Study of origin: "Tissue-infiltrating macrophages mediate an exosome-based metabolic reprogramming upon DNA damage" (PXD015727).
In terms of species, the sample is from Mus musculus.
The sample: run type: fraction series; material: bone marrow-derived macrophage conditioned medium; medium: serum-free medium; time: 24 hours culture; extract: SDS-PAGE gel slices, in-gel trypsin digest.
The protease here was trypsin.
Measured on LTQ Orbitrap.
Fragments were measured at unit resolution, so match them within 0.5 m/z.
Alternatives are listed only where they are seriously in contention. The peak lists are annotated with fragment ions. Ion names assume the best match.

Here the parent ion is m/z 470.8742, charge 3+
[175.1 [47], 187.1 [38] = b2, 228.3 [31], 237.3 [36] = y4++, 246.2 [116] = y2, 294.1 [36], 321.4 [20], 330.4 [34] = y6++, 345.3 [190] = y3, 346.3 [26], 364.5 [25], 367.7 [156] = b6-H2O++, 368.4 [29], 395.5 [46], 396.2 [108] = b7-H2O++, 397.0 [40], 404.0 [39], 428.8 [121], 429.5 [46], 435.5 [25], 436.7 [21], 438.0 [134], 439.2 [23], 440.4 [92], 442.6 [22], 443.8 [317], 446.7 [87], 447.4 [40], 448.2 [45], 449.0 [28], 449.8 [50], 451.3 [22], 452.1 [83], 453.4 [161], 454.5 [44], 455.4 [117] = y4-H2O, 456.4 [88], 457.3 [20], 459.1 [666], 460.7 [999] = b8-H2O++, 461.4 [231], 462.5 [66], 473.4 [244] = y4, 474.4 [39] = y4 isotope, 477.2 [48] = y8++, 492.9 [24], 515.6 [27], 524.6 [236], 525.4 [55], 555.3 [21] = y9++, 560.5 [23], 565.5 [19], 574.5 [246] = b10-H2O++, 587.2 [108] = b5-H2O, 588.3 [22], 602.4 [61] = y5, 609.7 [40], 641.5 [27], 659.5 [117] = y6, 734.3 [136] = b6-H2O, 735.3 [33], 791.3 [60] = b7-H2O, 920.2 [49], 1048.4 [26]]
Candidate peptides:
#1 EGDRM(+15.99)M(+15.99)GEQVAR (0.99)
Elemental formula: C53H91N19O22S2 | Theoretical neutral mass: 1409.6027 Da | Error: -1.4 ppm | Bonds covered: 8 of 11 | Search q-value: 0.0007 | Protein: Prostaglandin reductase 1 (Ptgr1, Q91YR9) | Precursor neutral mass: 1409.601 Da | Residues the ladder does not order: E1-G2, A11-R12